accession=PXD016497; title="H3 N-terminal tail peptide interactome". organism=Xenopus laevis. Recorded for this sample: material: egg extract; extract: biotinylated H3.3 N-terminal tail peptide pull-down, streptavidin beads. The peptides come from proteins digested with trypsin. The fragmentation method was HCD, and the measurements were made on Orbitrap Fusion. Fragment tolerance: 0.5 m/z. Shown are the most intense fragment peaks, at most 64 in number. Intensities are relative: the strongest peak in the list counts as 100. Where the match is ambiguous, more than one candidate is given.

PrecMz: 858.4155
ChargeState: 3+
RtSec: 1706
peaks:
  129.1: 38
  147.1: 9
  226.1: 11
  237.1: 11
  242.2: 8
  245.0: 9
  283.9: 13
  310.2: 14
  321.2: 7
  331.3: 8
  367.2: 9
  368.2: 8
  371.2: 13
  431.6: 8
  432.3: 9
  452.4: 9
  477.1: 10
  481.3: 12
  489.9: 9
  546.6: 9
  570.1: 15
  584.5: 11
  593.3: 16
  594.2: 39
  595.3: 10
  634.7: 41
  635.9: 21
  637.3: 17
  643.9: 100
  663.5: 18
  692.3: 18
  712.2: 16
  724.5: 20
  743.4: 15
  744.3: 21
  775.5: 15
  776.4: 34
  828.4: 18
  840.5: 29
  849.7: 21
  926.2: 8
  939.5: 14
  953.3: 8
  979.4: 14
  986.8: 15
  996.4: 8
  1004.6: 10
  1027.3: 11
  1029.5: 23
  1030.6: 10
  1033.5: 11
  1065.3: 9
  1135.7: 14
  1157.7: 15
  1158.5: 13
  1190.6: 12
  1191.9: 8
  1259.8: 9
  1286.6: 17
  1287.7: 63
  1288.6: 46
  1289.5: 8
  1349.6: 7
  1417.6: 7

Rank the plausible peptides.
#1 LRAEGGASEGTKEPADEMQALEQR (confidence 0.99)

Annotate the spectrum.
432.3,y3+
744.3,y6+
1004.6,y8+
1190.6,y10+
1287.7,y11+
584.5,b6+
1029.5,b11+
1157.7,b12+
1286.6,b13+
643.9,b13++
692.3,b14++
979.4,b19++
452.4,b4-H2O+
637.3,b7-H2O+
776.4,b16-H2O++
242.2,a2+
1030.6,b11+ iso1
1288.6,y11+ iso1